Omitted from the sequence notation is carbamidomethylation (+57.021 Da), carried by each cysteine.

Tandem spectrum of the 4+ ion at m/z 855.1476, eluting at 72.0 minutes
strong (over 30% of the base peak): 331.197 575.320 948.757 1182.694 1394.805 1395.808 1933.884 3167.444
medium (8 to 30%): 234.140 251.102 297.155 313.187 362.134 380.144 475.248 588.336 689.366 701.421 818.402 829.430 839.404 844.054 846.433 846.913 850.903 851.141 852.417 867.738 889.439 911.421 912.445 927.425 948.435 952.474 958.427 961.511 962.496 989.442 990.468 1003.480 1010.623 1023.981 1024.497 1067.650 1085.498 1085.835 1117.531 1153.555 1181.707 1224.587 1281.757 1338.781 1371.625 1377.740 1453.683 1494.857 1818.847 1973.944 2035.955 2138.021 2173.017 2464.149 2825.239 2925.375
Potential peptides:
- YSEIFRDIEAM(ox)IDDHIAHQNNAENPFPSK (99%)
Modifications: oxidation on M11; Chemical formula: C149H221N41O50S; Calculated mass: 3416.5732 Da; Matched intensity: 54%; Cleavages seen: 22 of 28; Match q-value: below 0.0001
Fragment ions: 251.102 b2; 313.187 y3-H2O; 331.197 y3; 362.134 b3-H2O; 380.144 b3; 575.320 y5; 689.366 y6; 818.402 y7; 850.903 precursor-NH3⁴⁺; 852.417 y15²⁺; 889.439 y8; 911.421 b7; 948.435 b24³⁺; 958.427 y17-H2O²⁺; 1003.480 y9; 1023.981 y18²⁺; 1024.497 b8; 1085.498 y28³⁺; 1085.835 y28³⁺ M+1; 1117.531 y10; 1153.555 b9; 1224.587 b10; 1371.625 b11; 1453.683 y13; 1818.847 y16; 1933.884 y17; 2035.955 b17; 2173.017 b18; 2825.239 b24-H2O; 2925.375 y25; 3167.444 y27

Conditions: Taxonomy: Sordaria macrospora. Protease for the digest: trypsin.